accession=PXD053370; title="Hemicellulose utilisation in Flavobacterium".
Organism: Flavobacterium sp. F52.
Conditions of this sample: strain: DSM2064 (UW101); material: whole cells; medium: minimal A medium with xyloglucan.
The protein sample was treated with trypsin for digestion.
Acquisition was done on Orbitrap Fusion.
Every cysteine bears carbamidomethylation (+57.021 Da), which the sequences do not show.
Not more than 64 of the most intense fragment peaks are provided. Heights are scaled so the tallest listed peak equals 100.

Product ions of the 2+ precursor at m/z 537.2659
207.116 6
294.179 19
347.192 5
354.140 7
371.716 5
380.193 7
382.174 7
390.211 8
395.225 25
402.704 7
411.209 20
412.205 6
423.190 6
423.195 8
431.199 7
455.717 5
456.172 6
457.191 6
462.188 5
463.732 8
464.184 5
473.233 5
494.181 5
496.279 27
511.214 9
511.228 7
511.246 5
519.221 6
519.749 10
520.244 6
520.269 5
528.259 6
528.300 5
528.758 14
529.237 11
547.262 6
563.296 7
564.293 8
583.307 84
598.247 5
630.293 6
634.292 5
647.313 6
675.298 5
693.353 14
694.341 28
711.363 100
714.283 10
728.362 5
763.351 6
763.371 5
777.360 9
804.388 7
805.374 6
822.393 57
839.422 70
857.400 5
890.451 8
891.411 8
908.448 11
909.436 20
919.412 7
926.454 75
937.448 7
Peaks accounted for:
207.116: a2
294.179: y2
395.225: y3
411.209: y7-H2O++
463.732: y8++
496.279: y4
528.259: parent-H2O++
528.758: parent-NH3++
583.307: y5
693.353: y6-H2O
694.341: y6-NH3
711.363: y6
822.393: y7-NH3
839.422: y7
908.448: y8-H2O
909.436: y8-NH3
926.454: y8
Ranked matches:
#1 FSQQSTTFK (confidence 0.99)
Modified residues: none | Precursor error: -1.6 ppm | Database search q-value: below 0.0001 | Measured neutral mass: 1072.517 Da | Residues the ladder does not order: F8-K9